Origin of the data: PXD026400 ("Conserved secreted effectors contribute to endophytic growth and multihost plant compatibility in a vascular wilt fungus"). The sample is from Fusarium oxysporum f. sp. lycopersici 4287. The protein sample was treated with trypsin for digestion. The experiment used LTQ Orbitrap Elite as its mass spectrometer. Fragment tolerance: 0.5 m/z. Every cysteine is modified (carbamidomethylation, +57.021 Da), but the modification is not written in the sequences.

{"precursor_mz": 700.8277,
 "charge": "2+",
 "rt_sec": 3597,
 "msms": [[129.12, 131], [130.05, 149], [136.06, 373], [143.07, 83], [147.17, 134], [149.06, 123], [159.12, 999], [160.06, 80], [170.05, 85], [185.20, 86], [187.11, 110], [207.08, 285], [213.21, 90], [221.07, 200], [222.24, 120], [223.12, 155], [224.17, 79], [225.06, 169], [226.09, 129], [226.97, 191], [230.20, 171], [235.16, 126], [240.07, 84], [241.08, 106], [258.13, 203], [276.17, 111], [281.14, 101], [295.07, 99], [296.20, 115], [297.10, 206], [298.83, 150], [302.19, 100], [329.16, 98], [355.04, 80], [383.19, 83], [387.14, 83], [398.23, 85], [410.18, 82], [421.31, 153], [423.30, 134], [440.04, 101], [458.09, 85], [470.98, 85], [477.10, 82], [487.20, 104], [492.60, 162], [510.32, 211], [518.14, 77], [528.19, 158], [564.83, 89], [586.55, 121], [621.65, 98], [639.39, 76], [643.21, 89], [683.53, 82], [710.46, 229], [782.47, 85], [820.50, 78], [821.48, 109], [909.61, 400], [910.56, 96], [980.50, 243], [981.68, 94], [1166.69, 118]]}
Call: AYWAAQAESFEK (prob. 0.99)
Molecular formula: C65H89N15O20
Calculated monoisotopic mass: 1399.6408 Da
Backbone bonds with an ion: 9 of 11
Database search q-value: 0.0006
Source protein: glucan 1,3-beta-glucosidase (FOXG_10041, A0A0J9WPR1)
Location: 348-359
Species: Fusarium oxysporum
Peak labels: 129.12 y1-H2O; 136.06 imm. Y; 147.17 y1; 159.12 imm. W; 235.16 b2; 276.17 y2; 421.31 b3; 423.30 y3; 510.32 y4; 639.39 y5; 710.46 y6; 820.50 y7-H2O; 821.48 y7-NH3; 909.61 y8; 910.56 y8 M+1; 980.50 y9; 981.68 y9 M+1; 1166.69 y10